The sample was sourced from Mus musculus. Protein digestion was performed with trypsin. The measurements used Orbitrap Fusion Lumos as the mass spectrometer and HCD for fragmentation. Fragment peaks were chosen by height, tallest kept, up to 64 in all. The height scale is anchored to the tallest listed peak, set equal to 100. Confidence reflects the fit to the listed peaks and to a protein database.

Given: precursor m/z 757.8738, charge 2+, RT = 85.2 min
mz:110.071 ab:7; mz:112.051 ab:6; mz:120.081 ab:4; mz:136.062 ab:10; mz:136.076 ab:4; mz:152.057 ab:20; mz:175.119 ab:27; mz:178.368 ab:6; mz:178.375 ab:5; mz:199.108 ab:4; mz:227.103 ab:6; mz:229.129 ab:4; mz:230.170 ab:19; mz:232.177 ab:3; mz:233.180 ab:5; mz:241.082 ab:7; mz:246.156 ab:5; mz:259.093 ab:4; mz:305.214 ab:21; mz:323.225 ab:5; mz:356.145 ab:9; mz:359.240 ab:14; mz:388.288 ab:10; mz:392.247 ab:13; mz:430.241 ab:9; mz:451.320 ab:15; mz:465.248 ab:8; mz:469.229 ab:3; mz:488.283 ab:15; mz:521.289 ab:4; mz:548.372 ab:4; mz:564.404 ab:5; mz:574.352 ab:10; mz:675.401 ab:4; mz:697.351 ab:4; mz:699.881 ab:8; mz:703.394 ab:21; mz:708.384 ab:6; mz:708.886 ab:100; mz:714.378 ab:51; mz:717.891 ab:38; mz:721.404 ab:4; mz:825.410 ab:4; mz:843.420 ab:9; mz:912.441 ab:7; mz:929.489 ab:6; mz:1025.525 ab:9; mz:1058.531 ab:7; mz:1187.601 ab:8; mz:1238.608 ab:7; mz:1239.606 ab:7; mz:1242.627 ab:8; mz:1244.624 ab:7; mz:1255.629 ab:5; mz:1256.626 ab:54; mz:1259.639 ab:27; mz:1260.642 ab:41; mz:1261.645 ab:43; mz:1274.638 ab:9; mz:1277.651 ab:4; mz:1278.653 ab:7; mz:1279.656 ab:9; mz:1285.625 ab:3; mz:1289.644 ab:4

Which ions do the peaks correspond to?
y1 +R (175.119), y2 +A (246.156), y3 +L (359.240), y4 +E (488.283), y6 +PE (714.378), y7 +E (843.420), b1 +[TMTpro]-S (392.247), y2-NH3 (229.129), y6-NH3 (697.351), y7-H2O (825.410), y8-H3PO4 (912.441), y9-H3PO4 (1025.525), b3-H3PO4 (574.352), b4-H3PO4 (703.394), b6-H3PO4 (929.489), b7-H3PO4 (1058.531), precursor-H3PO4(2+) (708.886), int. EPE (356.145), int. PEEL (469.229), tag ion (305.214)

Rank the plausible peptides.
{"[TMTpro]-SLS[Phospho]EPEELAR": 0.99}

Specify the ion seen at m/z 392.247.
For m/z 392.247, the assignment is b1: the first residue (S), charge 1+.

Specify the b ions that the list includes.
b1.